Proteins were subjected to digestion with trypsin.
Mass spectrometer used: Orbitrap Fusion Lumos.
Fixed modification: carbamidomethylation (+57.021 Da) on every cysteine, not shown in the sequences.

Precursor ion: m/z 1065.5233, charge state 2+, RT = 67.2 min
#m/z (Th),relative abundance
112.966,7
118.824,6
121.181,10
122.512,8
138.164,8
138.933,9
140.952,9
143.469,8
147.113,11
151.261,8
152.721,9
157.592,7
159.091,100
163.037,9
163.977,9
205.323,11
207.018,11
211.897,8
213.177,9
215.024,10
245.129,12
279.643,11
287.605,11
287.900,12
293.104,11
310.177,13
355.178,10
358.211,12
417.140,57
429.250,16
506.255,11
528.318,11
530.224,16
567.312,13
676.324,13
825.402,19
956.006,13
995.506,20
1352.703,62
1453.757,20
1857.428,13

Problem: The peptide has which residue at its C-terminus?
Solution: Lysine [K].

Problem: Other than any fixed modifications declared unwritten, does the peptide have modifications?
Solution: No.

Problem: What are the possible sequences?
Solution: {"DDWLFTPFIAVEEGSIYK": "99%"}

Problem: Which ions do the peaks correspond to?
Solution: y1+ (147.11) | immonium W (159.09) | PF internal (245.13) | y2+ (310.18) | PFI internal (358.21) | b3+ (417.14) | PFIA internal (429.25) | PFIAV internal (528.32) | b4+ (530.22) | y5+ (567.31) | y7+ (825.40) | y9+ (995.51) | y12+ (1352.70) | y13+ (1453.76)

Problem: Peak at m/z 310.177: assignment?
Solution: Ion y2+ is the peak at m/z 310.177: the last 2 residues (YK), charge 1+.

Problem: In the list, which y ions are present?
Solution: y1, y2, y5, y7, y9, y12 and y13.

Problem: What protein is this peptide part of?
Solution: T9SS C-terminal target domain-containing protein (PIOMA14_II_0218, A0A0S3UMQ0), residues 513 to 530 (not unique: other genes encoding it, 1).

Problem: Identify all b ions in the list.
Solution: b3 and b4.